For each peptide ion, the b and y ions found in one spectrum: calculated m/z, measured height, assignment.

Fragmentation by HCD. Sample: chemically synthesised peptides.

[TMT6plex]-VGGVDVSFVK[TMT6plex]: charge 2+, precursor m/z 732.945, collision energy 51
329.239 40 b1
376.276 37 y1
386.260 32 b2
443.282 51 b3
475.344 14 y2
542.350 14 b4
622.413 5 y3
657.377 100 b5
709.445 4 y4
756.445 10 b6
843.477 10 b7

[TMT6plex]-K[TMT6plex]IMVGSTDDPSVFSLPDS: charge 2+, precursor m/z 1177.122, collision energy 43
221.077 4 y2
318.130 26 y3
431.214 2 y4
587.428 38 b1
700.512 18 b2
703.392 100 b9²⁺
751.918 10 b10²⁺
795.434 8 b11²⁺
831.553 21 b3
930.621 10 b4
987.643 5 b5
1074.675 3 b6
1175.722 2 b7
1290.749 7 b8
1405.776 11 b9

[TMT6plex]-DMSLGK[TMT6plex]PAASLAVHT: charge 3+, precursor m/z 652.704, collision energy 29
257.124 61 y2
345.197 8 b1
356.193 5 y3
545.820 29 b6²⁺
563.270 3 b3
629.865 8 b8²⁺
665.384 11 b9²⁺
676.354 3 b4
708.900 26 b10²⁺
765.442 32 b11²⁺
800.960 100 b12²⁺
850.495 63 b13²⁺

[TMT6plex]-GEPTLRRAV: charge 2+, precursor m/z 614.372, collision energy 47
118.086 4 y1
189.123 7 y2
287.192 37 b1
345.224 42 y3
406.759 8 y7²⁺
416.234 100 b2
442.264 11 b6²⁺
501.326 5 y4
513.287 12 b3
520.314 14 b7²⁺
555.833 6 b8²⁺
614.335 52 b4
727.419 19 b5
812.510 23 y7
883.520 9 b6

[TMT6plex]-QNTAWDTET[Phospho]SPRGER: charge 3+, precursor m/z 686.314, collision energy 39
175.119 100 y1
181.095 4 y3²⁺
259.146 3 y4²⁺
304.162 3 y2
307.672 24 y5²⁺
351.188 37 y6²⁺
358.229 25 b1
361.183 16 y3
472.272 25 b2
573.319 42 b3
614.337 4 y5
644.357 72 b4
701.369 4 y6
830.436 13 b5
945.463 49 b6
1046.510 5 b7
1175.553 4 b8

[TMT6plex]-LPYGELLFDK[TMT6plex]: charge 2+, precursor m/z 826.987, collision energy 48
343.254 89 b1
376.276 100 y1
440.307 8 b2
491.303 20 y2
603.370 4 b3
638.371 22 y3
660.392 6 b4
751.455 10 y4
789.434 16 b5
864.539 5 y5
902.518 4 b6
1015.603 1 b7
1050.603 2 y7
1310.719 2 y9

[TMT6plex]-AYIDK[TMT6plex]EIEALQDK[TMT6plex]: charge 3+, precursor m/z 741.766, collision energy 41
301.207 51 b1
376.276 100 y1
464.271 45 b2
491.303 26 y2
525.323 10 b5²⁺
577.355 16 b3
589.845 52 b6²⁺
619.361 29 y3
646.387 20 b7²⁺
692.382 59 b4
710.908 48 b8²⁺
746.427 27 b9²⁺
766.458 20 y9²⁺
802.969 8 b10²⁺
803.482 26 y5
823.972 4 y10²⁺
866.998 4 b11²⁺
880.514 3 y11²⁺
924.511 7 b12²⁺
932.525 15 y6
962.046 4 y12²⁺
1045.609 9 y7
1049.640 2 b5
1174.652 6 y8
1178.682 5 b6
1291.766 2 b7
1420.809 4 b8
1491.846 3 b9
1604.930 1 b10

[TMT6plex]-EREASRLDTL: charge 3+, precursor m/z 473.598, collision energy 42
132.102 95 y1
233.150 41 y2
258.161 100 b2²⁺
309.184 18 y5²⁺
322.682 36 b3²⁺
358.200 27 b4²⁺
359.213 64 b1
388.219 9 y7²⁺
401.716 45 b5²⁺
479.767 27 b6²⁺
530.791 14 y9²⁺
536.309 23 b7²⁺
593.823 9 b8²⁺
617.362 5 y5
644.346 5 b9²⁺
704.394 14 y6
775.431 23 y7
802.426 9 b5
904.473 14 y8

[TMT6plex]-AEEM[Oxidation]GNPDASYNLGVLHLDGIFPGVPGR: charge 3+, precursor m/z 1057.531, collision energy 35
175.119 32 y1
301.207 20 b1
329.193 59 y3
430.250 16 b2
559.292 18 b3
582.336 79 y6
632.844 18 y12²⁺
706.328 10 b4
729.404 39 y7
763.349 11 b5
877.392 67 b6
899.510 100 y9
962.526 9 y18²⁺
1014.537 71 y10
1089.472 23 b8
1127.621 76 y11
1160.509 13 b9
1264.680 64 y12
1377.764 36 y13
1410.604 8 b11
1476.832 9 y14
1524.647 10 b12
1533.854 31 y15

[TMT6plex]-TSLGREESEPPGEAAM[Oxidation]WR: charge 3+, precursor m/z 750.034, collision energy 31
175.119 10 y1
331.218 3 b1
361.198 2 y2
372.732 5 b5²⁺
437.253 3 b6²⁺
467.216 3 y8²⁺
501.775 14 b7²⁺
515.742 25 y9²⁺
531.334 2 b3
545.291 6 b8²⁺
609.812 100 b9²⁺
650.308 6 y5
658.338 14 b10²⁺
706.865 2 b11²⁺
735.375 9 b12²⁺
799.897 17 b13²⁺
835.415 10 b14²⁺
836.372 3 y7
859.384 1 y15²⁺
870.934 13 b15²⁺
933.425 8 y8
944.451 11 b16²⁺
959.442 3 y17²⁺
1030.477 33 y9
1037.491 4 b17²⁺
1159.520 2 y10
1218.616 11 b9
1246.552 4 y11